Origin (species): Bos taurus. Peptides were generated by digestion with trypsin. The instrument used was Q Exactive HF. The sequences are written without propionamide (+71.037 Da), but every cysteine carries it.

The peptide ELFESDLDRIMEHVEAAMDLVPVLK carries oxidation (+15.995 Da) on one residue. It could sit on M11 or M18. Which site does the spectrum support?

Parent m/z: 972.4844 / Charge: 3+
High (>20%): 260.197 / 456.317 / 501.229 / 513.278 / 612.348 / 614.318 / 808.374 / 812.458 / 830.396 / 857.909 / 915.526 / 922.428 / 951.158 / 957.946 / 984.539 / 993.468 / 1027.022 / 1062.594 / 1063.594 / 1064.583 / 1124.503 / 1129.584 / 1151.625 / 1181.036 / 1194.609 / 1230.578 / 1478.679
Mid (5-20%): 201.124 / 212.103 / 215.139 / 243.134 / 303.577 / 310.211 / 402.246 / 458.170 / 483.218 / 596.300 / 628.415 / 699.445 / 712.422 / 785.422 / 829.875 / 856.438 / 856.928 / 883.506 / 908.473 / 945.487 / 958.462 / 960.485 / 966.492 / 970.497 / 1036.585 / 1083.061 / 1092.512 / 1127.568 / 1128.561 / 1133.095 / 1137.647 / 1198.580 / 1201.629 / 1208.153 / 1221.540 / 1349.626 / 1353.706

Supporting ion data: b13++ at 808.374, b16++ at 957.946 and b12 at 1478.679. Fit: M18, not M11. M18 is the site: ELFESDLDRIMEHVEAAM(ox)DLVPVLK.

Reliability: secure, 99%
Annotated peaks:
mz,ion
260.197,y2
456.317,y4
243.134,b2
1349.626,b11
1478.679,b12
808.374,b13++
857.909,b14++
922.428,b15++
957.946,b16++
993.468,b17++
1124.503,b19++
1181.036,b20++
1230.578,b21++
984.539,y9-NH3
1137.647,y11-CH4SO
501.229,b4-H2O
215.139,a2
951.158,precursor-CH4SO+++
966.492,precursor-H2O+++
310.211,int(LVP)